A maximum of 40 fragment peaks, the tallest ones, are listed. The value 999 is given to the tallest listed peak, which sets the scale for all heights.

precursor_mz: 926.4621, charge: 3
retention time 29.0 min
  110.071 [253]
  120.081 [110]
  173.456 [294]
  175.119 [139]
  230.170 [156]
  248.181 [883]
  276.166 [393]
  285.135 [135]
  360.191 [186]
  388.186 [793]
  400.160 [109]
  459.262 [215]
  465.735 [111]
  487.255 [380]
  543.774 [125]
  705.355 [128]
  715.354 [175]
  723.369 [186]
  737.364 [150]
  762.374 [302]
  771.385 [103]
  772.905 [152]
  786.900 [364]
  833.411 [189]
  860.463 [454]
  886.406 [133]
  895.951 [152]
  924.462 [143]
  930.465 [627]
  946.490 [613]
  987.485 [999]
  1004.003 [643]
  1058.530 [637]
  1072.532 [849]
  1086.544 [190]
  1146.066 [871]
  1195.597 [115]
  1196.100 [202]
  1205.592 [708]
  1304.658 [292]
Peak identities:
- 175.119: y1
- 276.166: y2
- 705.355: y6
- 762.374: y7
- 833.411: y8
- 930.465: y9
- 465.735: y9 2+
- 987.485: y10
- 1058.530: y11
- 1205.592: y12
- 1304.658: y13
- 737.364: b11 2+
- 786.900: b12 2+
- 895.951: b14 2+
- 924.462: b15 2+
- 388.186: y3-NH3
- 487.255: y4-NH3
- 285.135: FH internal
- 400.160: FHD internal
- 110.071: H immonium
- 120.081: F immonium
- 230.170: cleaved tag
Best hit: [TMT6plex]-Q[Ammonia-loss]YLVFHDGDSVVFAGPAGNSVETR (confidence 35%)

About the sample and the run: This sample is of Homo sapiens origin. Conditions of this sample: material: sperm from semen; clinical group: normal. Proteolytic enzyme: trypsin. Instrument: Orbitrap Fusion (fragmentation by HCD).